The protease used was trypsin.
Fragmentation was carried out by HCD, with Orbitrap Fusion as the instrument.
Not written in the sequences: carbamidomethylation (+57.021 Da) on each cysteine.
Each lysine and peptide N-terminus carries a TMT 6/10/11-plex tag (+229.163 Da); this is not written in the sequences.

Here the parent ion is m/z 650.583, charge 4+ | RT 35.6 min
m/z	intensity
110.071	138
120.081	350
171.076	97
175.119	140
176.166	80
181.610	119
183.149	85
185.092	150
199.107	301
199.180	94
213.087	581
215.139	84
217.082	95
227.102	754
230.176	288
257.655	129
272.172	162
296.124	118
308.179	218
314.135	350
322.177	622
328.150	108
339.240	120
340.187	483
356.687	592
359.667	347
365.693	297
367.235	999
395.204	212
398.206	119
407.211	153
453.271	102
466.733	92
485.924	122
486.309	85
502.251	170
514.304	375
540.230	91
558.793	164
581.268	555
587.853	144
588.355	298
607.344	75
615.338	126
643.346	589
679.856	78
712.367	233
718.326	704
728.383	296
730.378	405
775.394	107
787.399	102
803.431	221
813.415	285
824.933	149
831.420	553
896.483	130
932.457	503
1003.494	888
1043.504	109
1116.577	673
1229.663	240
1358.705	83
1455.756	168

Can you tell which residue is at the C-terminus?
Arginine, symbol R.

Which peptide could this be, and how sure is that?
HFESTPDTPEIIATIHGEGYR
How sure: 99%
Other possibilities: nothing close

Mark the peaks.
110.071 immonium H, 120.081 immonium F, 175.119 y1, 185.092 int. PD-CO, 199.107 int. TP, 213.087 int. PD, 215.139 int. TI, 217.082 int. ES, 227.102 int. PE, 257.655 b2^2, 296.124 int. TPD-H2O, 314.135 int. TPD, 322.177 b3^2, 328.150 int. TPE, 340.187 int. PEI, 356.687 b4-H2O^2, 359.667 y6^2, 365.693 b4^2, 395.204 y3, 407.211 b5-H2O^2, 453.271 int. PEII, 466.733 y8^2, 485.924 y13^3, 502.251 y9^2, 540.230 int. PDTPE, 558.793 y10^2, 581.268 y5, 615.338 y11^2, 643.346 b3, 679.856 y12^2, 712.367 b4-H2O, 718.326 y6, 728.383 y13^2, 730.378 b4, 813.415 b5-H2O, 831.420 b5, 932.457 y8, 1003.494 y9, 1043.504 b7, 1116.577 y10, 1229.663 y11, 1358.705 y12, 1455.756 y13

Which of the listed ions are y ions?
y1, y3, y5, y6, y8, y9, y10, y11, y12 and y13.

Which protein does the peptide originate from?
Aerobic respiration control protein ArcA (arcA, P0A9Q3), residues 211 to 231.

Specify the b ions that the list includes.
b2, b3, b4, b5 and b7.